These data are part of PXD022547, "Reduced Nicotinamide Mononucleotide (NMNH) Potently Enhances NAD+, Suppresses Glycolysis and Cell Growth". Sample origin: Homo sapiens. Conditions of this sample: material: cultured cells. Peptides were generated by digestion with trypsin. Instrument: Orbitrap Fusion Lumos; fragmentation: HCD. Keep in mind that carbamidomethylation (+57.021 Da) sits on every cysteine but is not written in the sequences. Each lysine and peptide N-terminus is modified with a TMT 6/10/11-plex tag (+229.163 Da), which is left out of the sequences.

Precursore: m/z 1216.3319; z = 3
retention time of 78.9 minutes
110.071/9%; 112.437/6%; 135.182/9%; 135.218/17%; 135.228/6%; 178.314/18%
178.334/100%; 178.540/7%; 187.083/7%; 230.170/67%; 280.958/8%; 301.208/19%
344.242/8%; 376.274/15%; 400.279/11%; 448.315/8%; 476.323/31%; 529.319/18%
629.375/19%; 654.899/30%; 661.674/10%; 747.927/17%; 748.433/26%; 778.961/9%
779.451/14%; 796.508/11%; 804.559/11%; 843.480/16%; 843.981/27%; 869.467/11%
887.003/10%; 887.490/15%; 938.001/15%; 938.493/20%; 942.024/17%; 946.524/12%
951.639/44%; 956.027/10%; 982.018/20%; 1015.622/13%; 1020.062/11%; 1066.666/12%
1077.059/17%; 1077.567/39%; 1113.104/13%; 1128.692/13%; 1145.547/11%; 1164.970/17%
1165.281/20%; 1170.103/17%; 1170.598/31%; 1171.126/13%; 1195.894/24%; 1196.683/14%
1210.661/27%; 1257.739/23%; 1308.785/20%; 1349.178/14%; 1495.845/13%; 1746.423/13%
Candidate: AVEEKIEWLESHQDADIEDFKAK
Probability correct: 99%
Molecular formula: C153[13C]16H264N34[15N]4O50
Matched intensity: 57%
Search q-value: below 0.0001
From protein: Endoplasmic reticulum chaperone BiP (HSPA5, P11021)
Protein positions: 597-619
Protein's organism: Homo sapiens
Observed mass: 3645.974 Da
Order not fixed by the main ion series: E4-K5, W8-L9, Q13-D14, A15-D16, I17-E18, K21-A22
What each peak is: 230.170 tag ion; 951.639 y4; 1077.567 b14++ isotope; 1170.598 b16++ isotope; 476.323 y4++; 654.899 y7++; 843.981 b10++ isotope; 1210.661 precursor-NH3+++; 748.433 y9++ isotope; 1257.739 b7; 1308.785 y7; 301.208 b1; 629.375 b7++; 529.319 b3; 1077.059 b14++; 1170.103 b16++; 747.927 y9++; 843.480 b10++; 376.274 y1; 938.001 y12++; 1015.622 b5; 1128.692 b6; 946.524 b12-H2O++; 1066.666 y5; 804.559 y3; 400.279 b2; 869.467 y11++; 887.003 b11++; 110.071 imm H; 778.961 b9++